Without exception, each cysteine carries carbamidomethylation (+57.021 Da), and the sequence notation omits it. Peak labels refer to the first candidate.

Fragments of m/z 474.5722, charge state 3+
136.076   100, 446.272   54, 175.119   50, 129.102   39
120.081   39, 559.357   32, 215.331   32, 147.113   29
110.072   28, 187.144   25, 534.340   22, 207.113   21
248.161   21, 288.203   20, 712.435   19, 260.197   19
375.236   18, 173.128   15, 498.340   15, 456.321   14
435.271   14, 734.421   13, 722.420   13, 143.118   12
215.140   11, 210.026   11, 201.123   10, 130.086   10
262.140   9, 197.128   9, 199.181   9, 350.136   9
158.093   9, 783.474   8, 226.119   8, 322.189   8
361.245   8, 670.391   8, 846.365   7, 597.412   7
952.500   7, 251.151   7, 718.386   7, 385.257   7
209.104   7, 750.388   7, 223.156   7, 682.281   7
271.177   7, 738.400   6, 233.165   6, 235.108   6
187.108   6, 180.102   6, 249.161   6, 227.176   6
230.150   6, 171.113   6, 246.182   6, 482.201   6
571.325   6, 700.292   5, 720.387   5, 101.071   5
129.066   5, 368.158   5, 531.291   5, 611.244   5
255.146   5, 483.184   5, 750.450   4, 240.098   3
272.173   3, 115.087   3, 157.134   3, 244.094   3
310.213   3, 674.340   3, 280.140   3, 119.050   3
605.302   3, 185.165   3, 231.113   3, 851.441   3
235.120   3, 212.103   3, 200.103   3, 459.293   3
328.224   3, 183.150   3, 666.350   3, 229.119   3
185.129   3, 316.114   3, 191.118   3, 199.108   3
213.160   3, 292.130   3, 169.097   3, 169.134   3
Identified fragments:
m/z 175.119: y1 +R
m/z 288.203: y2 +L
m/z 375.236: y3 +S
m/z 446.272: y4 +A
m/z 559.357: y5 +L
m/z 722.420: y6 +Y
m/z 700.292: b6
m/z 158.093: y1-17
m/z 271.177: y2-17
m/z 240.098: b2-17
m/z 368.158: b3-17
m/z 482.201: b4-18
m/z 483.184: b4-17
m/z 611.244: b5-18
m/z 682.281: b6-18
m/z 101.071: a1
m/z 316.114: internal-DEA
m/z 136.076: imm(Y)
Possible peptides:
  QQQDEAYLASLR (very high)
Modifications: none
Elemental formula: C60H96N18O22
Calculated mass: 1420.6947 Da
Precursor mass error: +0.1 ppm
Explained intensity: 32%
Bonds covered: 6 of 11
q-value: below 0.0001
Source protein: FAS-associated factor 2 (FAF2, Q96CS3)
Species: Homo sapiens
Precursor neutral mass: 1420.695 Da

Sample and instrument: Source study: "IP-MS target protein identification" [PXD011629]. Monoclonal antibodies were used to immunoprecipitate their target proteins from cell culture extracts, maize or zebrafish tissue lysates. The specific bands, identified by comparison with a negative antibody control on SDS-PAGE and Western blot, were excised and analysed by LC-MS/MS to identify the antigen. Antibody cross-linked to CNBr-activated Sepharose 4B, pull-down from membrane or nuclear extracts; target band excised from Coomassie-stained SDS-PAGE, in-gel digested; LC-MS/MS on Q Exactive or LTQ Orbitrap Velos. Recorded for this sample: material: SDS-PAGE gel band of immunoprecipitate; treatment: immunoprecipitation with monoclonal antibody; extract: antibody pull-down, in-gel digest. Cleavage enzyme: trypsin. Fragmentation by HCD.